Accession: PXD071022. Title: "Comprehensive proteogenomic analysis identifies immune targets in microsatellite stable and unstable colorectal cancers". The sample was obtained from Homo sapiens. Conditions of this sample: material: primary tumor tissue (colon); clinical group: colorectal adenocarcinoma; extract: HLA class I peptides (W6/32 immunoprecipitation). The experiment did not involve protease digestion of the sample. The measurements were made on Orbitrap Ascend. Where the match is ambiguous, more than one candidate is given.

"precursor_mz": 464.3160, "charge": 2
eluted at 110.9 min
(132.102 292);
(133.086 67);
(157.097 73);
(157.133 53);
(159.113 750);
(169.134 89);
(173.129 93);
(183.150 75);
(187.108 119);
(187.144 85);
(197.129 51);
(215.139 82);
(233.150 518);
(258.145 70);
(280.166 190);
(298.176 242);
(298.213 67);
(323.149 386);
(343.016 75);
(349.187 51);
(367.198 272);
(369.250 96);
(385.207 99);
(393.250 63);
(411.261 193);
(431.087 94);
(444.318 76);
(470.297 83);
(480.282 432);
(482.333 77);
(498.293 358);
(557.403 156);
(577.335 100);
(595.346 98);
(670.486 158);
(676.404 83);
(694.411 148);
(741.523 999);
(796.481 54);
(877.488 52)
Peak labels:
159.11 → a2+
187.11 → b2+
258.15 → b3+
298.21 → int. ALL
369.25 → int. ALLA
444.32 → y4+
557.40 → y5+
670.49 → y6+
741.52 → y7+
Best match: SVALLALLK (prob. 0.99)
Modified residues: none
Formula: C44H82N10O11
Precursor mass error: +1.1 ppm
Matched intensity: 35%
Bonds covered: 4 of 8
Species: Homo sapiens